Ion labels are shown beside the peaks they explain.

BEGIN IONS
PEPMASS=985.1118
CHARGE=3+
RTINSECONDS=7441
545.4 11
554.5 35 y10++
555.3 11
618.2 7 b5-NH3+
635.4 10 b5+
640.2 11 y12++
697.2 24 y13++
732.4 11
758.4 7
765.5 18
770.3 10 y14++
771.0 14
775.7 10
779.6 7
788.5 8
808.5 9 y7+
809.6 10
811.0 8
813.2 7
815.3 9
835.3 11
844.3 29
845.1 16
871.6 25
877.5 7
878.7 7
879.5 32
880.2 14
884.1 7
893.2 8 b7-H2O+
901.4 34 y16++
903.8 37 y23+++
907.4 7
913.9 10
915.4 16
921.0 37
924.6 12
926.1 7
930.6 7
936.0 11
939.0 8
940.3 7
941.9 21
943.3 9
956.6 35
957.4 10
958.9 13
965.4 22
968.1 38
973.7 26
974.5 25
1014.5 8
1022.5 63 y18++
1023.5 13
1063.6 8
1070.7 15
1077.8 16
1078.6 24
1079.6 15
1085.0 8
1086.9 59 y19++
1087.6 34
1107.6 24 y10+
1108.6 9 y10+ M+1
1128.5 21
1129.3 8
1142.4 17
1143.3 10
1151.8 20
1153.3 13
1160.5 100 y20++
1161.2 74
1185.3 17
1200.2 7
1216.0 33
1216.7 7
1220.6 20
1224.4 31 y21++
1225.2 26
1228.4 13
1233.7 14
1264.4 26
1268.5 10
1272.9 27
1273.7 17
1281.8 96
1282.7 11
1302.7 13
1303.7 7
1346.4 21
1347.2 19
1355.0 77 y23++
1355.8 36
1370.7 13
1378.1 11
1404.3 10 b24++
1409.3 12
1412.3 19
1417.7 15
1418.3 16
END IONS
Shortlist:
1. MNFNQFENQNFFNGNPSDTFKDLGK | 99%
Mods: none
Elemental formula: C131H185N35O42S
Calculated mass: 2952.3137 Da
Mass error: -0.0 ppm
Bond coverage: 12 of 24

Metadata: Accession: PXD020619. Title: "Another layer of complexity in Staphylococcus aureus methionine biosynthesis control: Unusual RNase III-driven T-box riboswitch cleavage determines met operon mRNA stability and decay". Sample: Staphylococcus aureus subsp. aureus str. Newman. Digestion of the proteins employed trypsin. Peptide fragmentation: CID. The fragment scans are low resolution (about ±0.5 m/z).